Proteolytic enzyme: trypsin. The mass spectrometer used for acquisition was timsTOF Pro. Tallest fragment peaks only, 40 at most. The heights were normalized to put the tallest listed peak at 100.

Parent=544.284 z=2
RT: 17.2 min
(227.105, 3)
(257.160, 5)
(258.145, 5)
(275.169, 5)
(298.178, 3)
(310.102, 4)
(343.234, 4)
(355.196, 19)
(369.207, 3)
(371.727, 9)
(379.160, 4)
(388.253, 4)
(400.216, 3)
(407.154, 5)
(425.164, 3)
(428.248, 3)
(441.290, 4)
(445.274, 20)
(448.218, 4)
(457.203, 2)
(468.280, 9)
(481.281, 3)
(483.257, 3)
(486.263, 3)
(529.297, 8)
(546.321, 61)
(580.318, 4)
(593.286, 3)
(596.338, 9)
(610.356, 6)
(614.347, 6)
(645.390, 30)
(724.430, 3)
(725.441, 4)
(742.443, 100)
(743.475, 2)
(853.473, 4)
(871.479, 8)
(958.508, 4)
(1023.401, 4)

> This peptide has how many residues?
The peptide is 10 residues long.

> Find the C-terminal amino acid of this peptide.
K, that is, lysine.

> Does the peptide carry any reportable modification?
None to report.

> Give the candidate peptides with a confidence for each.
{"ESEPVTGIQK": "almost certain, 99%"}

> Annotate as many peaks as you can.
y7+ at 742.443, y5+ at 546.321, y6+ at 645.390, y4+ at 445.274, int PVTG at 355.196, int PVTGIQ at 596.338, int PVTGI at 468.280, y7++ at 371.727, y8+ at 871.479, y5-NH3+ at 529.297, y2-H2O+ at 257.160, y2+ at 275.169, y2-NH3+ at 258.145, y8-H2O+ at 853.473, y3+ at 388.253, y9+ at 958.508, y7-H2O+ at 724.430, y4-NH3+ at 428.248, int TGIQ at 400.216, b4-H2O+ at 425.164

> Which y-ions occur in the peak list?
y2, y3, y4, y5, y6, y7, y8 and y9.

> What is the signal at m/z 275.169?
Assignment for m/z 275.169: y2+, i.e. the last 2 residues (QK), charge 1+.

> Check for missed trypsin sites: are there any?
No.

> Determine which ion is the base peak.
That's y7+ at m/z 742.443, in other words the last 7 residues (PVTGIQK), charge 1+.